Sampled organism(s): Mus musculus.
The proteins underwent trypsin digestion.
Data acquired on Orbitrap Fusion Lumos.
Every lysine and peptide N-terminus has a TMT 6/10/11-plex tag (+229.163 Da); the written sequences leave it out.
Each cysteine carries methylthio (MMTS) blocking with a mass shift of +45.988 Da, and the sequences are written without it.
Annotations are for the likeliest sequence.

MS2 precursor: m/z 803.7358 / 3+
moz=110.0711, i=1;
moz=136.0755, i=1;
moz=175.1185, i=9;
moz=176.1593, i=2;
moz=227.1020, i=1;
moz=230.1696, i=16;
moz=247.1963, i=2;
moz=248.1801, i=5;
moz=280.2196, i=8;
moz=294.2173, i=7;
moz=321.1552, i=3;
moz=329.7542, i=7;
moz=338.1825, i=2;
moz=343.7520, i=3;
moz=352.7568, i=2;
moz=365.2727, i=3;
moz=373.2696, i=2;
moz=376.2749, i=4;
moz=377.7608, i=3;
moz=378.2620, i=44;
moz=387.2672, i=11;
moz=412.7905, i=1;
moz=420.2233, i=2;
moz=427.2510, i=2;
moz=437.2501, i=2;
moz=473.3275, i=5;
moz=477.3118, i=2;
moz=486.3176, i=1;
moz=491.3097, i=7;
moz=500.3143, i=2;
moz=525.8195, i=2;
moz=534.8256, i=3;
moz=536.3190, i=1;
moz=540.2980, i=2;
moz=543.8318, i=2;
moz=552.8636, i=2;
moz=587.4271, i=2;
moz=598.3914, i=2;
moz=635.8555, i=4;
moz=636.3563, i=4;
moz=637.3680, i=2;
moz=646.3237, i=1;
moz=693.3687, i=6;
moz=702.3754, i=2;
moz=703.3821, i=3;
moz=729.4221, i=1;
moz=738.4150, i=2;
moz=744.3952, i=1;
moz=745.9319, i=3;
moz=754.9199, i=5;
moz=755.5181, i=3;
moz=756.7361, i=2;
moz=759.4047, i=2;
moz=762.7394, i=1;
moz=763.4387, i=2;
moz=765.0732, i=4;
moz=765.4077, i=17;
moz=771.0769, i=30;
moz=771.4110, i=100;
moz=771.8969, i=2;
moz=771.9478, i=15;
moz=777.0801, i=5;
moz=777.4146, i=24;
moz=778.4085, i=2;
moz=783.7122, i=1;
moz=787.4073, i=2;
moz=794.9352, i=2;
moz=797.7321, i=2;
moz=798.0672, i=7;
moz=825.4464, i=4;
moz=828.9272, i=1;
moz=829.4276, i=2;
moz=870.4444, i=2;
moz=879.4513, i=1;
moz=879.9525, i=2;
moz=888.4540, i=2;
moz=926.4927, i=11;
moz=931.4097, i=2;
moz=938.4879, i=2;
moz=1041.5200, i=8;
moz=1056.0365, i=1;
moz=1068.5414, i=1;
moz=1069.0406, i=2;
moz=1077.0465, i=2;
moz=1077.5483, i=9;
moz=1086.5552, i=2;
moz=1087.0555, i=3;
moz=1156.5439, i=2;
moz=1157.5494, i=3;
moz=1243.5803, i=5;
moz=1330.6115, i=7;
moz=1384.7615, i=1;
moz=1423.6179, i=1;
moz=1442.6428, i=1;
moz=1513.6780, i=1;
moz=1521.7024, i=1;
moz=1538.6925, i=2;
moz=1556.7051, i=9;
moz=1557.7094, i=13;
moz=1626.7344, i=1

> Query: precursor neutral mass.
Neutral mass: 2408.186 Da; formula: (m/z − 1.00728) × 3.

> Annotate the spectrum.
136.0755 = imm. Y; 175.1185 = y1; 230.1696 = tag ion; 294.2173 = b1^2; 321.1552 = y2-17; 338.1825 = y2; 343.7520 = b2^2; 378.2620 = b3-98^2; 420.2233 = y3-17; 427.2510 = b3^2; 437.2501 = y3; 491.3097 = b5-98^2; 534.8256 = b6-98^2; 536.3190 = y4; 540.2980 = b5^2; 587.4271 = b1; 635.8555 = b8-98^2; 636.3563 = b8-98^2 isotope; 637.3680 = y5; 693.3687 = b9-98^2; 738.4150 = y6; 755.5181 = b3-98; 771.0769 = precursor-98^3; 787.4073 = b11-98^2; 797.7321 = precursor-18^3; 798.0672 = precursor-17^3; 825.4464 = y7; 888.4540 = b13-98^2; 926.4927 = y8; 1041.5200 = y9; 1156.5439 = y10; 1243.5803 = y11; 1330.6115 = y12; 1538.6925 = y14-18; 1556.7051 = y14; 1557.7094 = y14 isotope

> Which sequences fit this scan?
1. KVS(ph)PESSDDTSTTVVYR: firm

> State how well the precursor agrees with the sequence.
The error is -0.9 ppm, given a calculated m/z of 803.7365.

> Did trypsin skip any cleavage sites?
1 altogether: after K1.